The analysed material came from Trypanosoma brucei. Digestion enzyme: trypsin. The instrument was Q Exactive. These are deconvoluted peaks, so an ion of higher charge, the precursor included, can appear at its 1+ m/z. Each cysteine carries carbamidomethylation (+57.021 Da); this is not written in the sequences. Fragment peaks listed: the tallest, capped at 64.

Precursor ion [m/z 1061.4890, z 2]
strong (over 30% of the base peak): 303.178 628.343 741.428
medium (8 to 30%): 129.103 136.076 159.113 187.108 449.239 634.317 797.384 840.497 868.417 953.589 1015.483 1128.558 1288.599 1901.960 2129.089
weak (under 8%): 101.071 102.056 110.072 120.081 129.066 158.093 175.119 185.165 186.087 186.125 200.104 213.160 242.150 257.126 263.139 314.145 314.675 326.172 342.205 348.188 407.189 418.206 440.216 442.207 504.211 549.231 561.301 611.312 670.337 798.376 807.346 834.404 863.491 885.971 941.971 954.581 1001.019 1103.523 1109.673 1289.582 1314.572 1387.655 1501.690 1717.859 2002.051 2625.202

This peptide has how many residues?
It has 20 residues.

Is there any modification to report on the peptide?
No modifications to list.

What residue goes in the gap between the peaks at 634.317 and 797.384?
The difference is 163.067, which corresponds to tyrosine (Y), residue mass 163.063.

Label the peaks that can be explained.
348.19,y4
449.24,y5
634.32,y7
797.38,y8
868.42,y9
1015.48,y10
1128.56,y11
1288.60,y12
1387.66,y13
1501.69,y14
187.11,b2
834.40,b8
129.10,y1-H2O
186.13,y2-H2O
440.22,b5-H2O
159.11,a2
101.07,immonium Q
120.08,immonium F
136.08,immonium Y

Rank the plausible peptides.
#1 SVVDGYNVCIFAYGQTGSGK	0.90